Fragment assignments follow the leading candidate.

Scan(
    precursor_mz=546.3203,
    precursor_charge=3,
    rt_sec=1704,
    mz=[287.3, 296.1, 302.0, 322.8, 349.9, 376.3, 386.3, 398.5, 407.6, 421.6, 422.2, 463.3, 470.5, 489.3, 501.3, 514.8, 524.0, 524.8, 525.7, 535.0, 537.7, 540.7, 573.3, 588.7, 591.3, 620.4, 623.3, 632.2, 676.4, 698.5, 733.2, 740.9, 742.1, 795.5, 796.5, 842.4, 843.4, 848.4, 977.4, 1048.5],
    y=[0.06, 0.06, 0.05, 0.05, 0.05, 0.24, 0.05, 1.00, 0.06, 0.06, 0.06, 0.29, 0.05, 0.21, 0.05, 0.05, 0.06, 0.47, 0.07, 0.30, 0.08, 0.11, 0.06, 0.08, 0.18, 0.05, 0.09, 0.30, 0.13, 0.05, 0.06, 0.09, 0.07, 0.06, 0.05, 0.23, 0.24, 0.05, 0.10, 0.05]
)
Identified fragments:
  349.9 y4(2+)
  376.3 y1
  386.3 b6(2+)
  398.5 y5(2+)
  470.5 b8(2+)
  489.3 y7-18(2+)
  524.8 y8-18(2+)
  540.7 precursor-18(3+)
  698.5 y4
  795.5 y5
  842.4 b7
Likeliest peptide: [+229.1629]-NVAGAEAPPPQK[+229.1629] (confidence 90%)
Mods: a TMT 6/10/11-plex tag on the N-terminus and a TMT 6/10/11-plex tag on K12; Molecular formula: C67[13C]8H123N17[15N]2O21; Calculated monoisotopic mass: 1635.9350 Da; Matched intensity: 47%; Bonds covered: 4 of 11; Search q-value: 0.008; Source protein: tRNA (guanine-N(7)-)-methyltransferase (METTL1, Q9UBP6); Residues: 7-18; Taxon: Homo sapiens

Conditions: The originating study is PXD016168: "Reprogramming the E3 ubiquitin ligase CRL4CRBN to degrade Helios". Origin (species): Homo sapiens. Sample details: run type: fraction series; strain: Jurkat; material: cells; health: T-cell acute lymphoblastic leukemia cell line; time: 4 hours; tmt channels: vehicle (DMSO) x3, ALV1 1 µM, ALV2 1 µM; fraction: 2. Enzyme used for proteolysis: trypsin. Instrument: Orbitrap Fusion Lumos, CID. Fragment masses are of low resolution, good to about 0.5 m/z.